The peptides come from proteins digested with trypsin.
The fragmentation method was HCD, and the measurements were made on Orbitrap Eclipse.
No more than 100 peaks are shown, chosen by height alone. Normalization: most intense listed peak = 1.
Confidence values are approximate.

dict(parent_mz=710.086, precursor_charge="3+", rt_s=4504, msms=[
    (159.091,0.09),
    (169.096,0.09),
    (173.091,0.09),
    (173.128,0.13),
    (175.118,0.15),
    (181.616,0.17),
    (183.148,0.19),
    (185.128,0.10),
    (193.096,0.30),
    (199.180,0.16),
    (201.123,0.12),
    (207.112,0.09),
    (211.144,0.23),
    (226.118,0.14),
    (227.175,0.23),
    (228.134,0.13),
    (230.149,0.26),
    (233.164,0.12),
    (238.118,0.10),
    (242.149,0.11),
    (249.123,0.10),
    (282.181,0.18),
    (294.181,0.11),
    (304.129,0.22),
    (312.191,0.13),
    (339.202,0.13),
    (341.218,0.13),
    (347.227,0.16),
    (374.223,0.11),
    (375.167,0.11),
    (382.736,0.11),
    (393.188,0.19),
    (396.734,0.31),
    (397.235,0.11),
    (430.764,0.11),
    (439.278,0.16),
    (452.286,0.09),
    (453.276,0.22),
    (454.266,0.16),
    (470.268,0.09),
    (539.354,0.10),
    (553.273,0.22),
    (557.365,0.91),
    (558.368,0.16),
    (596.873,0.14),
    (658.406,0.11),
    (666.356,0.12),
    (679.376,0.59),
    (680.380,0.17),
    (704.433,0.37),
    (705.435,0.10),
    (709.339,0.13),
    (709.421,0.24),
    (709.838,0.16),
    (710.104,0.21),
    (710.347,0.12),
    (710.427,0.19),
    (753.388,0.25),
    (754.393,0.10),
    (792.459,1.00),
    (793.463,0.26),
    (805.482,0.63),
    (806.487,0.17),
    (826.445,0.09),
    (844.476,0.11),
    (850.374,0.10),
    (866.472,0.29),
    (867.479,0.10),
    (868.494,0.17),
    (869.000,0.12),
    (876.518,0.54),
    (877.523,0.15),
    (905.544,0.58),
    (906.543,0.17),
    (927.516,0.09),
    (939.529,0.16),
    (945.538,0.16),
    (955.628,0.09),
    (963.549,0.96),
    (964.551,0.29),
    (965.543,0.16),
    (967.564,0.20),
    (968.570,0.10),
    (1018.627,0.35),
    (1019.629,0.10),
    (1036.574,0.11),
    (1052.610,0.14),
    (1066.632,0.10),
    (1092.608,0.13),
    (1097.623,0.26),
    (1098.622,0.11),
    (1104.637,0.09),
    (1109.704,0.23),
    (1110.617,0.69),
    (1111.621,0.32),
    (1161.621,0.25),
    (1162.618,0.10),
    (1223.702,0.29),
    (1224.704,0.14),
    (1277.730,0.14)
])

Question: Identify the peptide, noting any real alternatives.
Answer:
1. LPKDPQILLFSATFPLTVK - 0.99

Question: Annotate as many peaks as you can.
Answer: [(347.23, "y3"), (557.37, "y5"), (704.43, "y6"), (805.48, "y7"), (876.52, "y8"), (963.55, "y9"), (1110.62, "y10"), (1223.70, "y11"), (211.14, "b2"), (454.27, "b4"), (679.38, "b6"), (792.46, "b7"), (396.73, "b7++"), (905.54, "b8"), (453.28, "b8++"), (1018.63, "b9"), (539.35, "y5-H2O"), (945.54, "y9-H2O"), (1092.61, "y10-H2O"), (183.15, "a2"), (173.09, "int. AT"), (173.13, "int. TV-CO"), (199.18, "int. IL-CO"), (201.12, "int. TV"), (226.12, "int. PQ"), (227.18, "int. IL"), (242.15, "int. QI"), (249.12, "int. TF"), (294.18, "int. PLT-H2O"), (312.19, "int. PLT"), (339.20, "int. PQI"), (452.29, "int. PQIL"), (397.24, "b7++ iso1"), (558.37, "y5 iso1"), (680.38, "b6 iso1"), (705.44, "y6 iso1"), (793.46, "b7 iso1"), (806.49, "y7 iso1"), (877.52, "y8 iso1"), (906.54, "b8 iso1"), (964.55, "y9 iso1"), (1019.63, "b9 iso1"), (1111.62, "y10 iso1"), (1224.70, "y11 iso1")]

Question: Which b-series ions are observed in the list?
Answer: b2, b4, b6, b7, b8 and b9.

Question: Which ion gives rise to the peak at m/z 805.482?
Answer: m/z 805.482 is y7: the last 7 residues (TFPLTVK), charge 1+.

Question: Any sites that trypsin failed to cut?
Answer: 1 left uncut: after K3.